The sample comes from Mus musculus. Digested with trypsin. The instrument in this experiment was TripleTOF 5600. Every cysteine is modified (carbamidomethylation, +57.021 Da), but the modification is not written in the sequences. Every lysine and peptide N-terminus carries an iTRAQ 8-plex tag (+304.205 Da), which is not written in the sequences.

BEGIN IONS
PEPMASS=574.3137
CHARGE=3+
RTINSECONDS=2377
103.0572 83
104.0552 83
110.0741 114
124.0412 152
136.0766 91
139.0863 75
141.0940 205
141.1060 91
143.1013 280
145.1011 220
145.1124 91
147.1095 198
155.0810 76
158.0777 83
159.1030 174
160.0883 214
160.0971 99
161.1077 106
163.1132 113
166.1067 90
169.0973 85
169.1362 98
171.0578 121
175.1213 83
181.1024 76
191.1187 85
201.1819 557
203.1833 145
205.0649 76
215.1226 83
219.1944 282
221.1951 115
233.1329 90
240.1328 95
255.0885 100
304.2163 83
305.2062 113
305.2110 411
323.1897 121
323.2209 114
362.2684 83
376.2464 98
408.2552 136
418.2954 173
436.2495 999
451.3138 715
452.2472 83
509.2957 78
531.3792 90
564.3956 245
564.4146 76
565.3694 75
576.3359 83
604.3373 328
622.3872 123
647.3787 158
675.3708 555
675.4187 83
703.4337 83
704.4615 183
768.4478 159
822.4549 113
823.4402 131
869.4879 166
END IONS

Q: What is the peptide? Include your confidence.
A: MPAAFMGM(ox)LK
Reliability: 95%

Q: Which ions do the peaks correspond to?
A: {"internal-PAA": 240.1328, "intact tag": 305.2110, "a1+": 408.2552, "b1+": 436.2495, "y1+": 451.3138, "y2+": 564.3956, "a3+": 576.3359, "b3+": 604.3373, "a4+": 647.3787, "b4+": 675.3708, "y4+": 768.4478}

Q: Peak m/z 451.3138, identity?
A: What appears at m/z 451.3138 is y1+, namely the last residue (K), charge 1+.

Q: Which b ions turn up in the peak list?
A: b1, b3 and b4.

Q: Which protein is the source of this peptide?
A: Prostaglandin reductase 1 (Ptgr1, Q91YR9), residues 309 to 318.

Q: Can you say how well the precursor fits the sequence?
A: Computed m/z 574.3185, giving -8.3 ppm error.